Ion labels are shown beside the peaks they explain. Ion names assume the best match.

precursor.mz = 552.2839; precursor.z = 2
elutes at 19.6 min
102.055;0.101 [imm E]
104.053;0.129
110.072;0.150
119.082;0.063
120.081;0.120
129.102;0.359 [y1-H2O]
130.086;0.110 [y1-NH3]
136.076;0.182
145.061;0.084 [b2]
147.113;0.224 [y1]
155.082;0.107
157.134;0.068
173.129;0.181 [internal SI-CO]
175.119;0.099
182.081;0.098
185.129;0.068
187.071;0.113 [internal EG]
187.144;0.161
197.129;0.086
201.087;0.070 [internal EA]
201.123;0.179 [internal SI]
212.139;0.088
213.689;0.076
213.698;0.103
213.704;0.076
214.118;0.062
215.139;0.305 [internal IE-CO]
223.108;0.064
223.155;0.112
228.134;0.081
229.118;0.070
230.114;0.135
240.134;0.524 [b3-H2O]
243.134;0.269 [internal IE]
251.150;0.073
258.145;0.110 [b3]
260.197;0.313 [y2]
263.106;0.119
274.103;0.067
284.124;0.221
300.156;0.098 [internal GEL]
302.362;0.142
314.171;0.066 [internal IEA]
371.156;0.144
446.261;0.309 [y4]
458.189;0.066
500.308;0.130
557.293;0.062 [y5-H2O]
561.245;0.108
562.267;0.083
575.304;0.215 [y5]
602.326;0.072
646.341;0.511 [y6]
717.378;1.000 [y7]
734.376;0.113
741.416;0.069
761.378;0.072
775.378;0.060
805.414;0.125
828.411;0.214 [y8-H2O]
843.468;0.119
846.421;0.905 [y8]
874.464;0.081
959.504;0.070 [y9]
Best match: GSIEAAEGELK (secure)
PTMs: none | Molecular formula: C46H78N12O19 | Precursor error: +2.4 ppm | Bonds covered: 8 of 10 | Observed mass: 1102.553 Da

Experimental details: organism=Legionella pneumophila. The protease used was trypsin. Instrument: Q Exactive; fragmentation: HCD.